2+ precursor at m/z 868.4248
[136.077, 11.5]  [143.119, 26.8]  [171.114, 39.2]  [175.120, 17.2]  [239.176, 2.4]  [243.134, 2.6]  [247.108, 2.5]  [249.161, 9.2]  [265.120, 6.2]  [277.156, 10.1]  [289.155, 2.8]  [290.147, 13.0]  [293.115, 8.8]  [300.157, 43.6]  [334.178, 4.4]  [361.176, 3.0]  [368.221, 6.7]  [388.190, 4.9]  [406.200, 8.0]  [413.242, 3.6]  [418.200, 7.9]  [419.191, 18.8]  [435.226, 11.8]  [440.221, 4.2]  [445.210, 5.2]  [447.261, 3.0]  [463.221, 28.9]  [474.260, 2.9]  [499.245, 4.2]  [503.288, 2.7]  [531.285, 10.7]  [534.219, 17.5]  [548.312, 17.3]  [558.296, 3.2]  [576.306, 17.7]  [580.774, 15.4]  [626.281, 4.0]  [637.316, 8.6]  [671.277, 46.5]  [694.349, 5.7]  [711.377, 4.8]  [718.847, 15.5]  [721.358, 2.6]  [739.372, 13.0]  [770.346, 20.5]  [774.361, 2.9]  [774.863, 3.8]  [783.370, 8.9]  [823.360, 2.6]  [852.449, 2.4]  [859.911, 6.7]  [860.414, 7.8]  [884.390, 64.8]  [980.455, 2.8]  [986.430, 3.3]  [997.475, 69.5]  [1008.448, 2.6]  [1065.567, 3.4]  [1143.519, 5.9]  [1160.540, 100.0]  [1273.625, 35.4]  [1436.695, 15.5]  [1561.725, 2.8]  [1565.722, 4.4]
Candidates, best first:
- GLEYLYLNVHDEDR, high
Modifications: none
Bonds covered: 12 of 13
Observed mass: 1734.835 Da
Annotation: 175.12 y1 | 290.15 y2 | 419.19 y3 | 534.22 y4 | 671.28 y5 | 770.35 y6 | 884.39 y7 | 997.48 y8 | 499.25 y8++ | 1160.54 y9 | 580.77 y9++ | 1273.63 y10 | 637.32 y10++ | 1436.70 y11 | 718.85 y11++ | 1565.72 y12 | 783.37 y12++ | 171.11 b2 | 300.16 b3 | 463.22 b4 | 576.31 b5 | 739.37 b6 | 852.45 b7 | 1065.57 b9 | 1561.73 b13 | 980.46 y8-NH3 | 1143.52 y9-NH3 | 774.36 y12-H2O++ | 774.86 y12-NH3++ | 445.21 b4-H2O | 558.30 b5-H2O | 721.36 b6-H2O | 143.12 a2 | 435.23 a4 | 548.31 a5 | 711.38 a6 | 859.91 precursor-NH3++ | 243.13 internal-LE | 249.16 internal-YL-CO | 265.12 internal-EY-CO | 277.16 internal-YL | 293.12 internal-EY | 388.19 internal-LEY-H2O | 406.20 internal-LEY | 440.22 internal-YLY | 136.08 imm(Y) | 860.41 precursor-NH3++ isotope

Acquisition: The sample was sourced from Homo sapiens. Digestion was done with trypsin. The data were collected using HCD fragmentation.